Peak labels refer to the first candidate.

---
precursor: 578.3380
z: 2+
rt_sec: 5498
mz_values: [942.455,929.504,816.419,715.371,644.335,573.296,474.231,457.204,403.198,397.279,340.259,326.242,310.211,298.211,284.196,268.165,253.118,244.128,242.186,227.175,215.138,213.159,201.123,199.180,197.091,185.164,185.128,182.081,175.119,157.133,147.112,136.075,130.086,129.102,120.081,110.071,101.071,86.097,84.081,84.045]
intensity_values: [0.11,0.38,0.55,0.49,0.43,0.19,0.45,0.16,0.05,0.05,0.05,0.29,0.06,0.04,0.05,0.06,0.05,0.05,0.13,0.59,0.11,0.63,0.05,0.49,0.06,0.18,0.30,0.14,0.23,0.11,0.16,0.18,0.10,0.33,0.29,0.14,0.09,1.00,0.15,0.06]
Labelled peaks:
175.119 y1
474.231 y4
573.296 y5
644.335 y6
715.371 y7
816.419 y8
929.504 y9
227.175 b2
340.259 b3
457.204 y4-NH3
199.180 a2
215.138 internal LT
244.128 internal TAA
268.165 internal AVP
86.097 immonium L/I
Proposed peptides:
#1 LLLTAAVPSDR - 0.99
Modified residues: none; Chemical formula: C51H90N14O16; Precursor mass error: -3.9 ppm; Share of listed intensity explained: 58%; Bond coverage: 7 of 10; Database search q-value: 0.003; Observed mass: 1154.661 Da

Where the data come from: Protease used: trypsin. The instrument was Q Exactive Plus.